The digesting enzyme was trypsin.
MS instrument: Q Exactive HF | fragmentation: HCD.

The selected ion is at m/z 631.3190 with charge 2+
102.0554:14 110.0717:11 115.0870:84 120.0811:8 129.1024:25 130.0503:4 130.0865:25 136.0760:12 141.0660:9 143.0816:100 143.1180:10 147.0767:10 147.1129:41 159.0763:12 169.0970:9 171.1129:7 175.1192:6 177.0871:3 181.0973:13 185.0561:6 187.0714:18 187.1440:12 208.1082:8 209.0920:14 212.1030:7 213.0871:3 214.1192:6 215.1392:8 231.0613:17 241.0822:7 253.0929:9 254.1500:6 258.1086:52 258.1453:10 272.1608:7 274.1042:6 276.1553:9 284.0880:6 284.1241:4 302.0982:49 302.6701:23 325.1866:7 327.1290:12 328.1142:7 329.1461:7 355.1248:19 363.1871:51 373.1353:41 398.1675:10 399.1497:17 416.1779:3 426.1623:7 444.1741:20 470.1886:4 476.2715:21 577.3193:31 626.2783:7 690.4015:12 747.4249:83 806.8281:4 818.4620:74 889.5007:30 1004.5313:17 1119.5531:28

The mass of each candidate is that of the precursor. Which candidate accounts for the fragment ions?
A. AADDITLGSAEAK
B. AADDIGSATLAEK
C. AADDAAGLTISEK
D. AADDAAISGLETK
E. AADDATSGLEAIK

AADDAAGLTISEK, candidate C. The b and y ions that match come to 7 for A, 8 for B, 15 for C, 10 for D and 9 for E.

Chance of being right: 99%
What each peak is: 147.1129: y1, 276.1553: y2, 363.1871: y3, 476.2715: y4, 577.3193: y5, 690.4015: y6, 747.4249: y7, 818.4620: y8, 889.5007: y9, 1004.5313: y10, 1119.5531: y11, 143.0816: b2, 258.1086: b3, 373.1353: b4, 444.1741: b5, 129.1024: y1-H2O, 130.0865: y1-NH3, 258.1453: y2-H2O, 355.1248: b4-H2O, 426.1623: b5-H2O, 115.0870: a2, 416.1779: a5, 143.1180: int(GL-CO), 159.0763: int(AD-CO), 171.1129: int(GL), 187.0714: int(AD), 187.1440: int(LT-CO), 215.1392: int(LT), 231.0613: int(DD), 254.1500: int(GLT-H2O), 272.1608: int(GLT), 302.0982: int(ADD), 102.0554: immonium E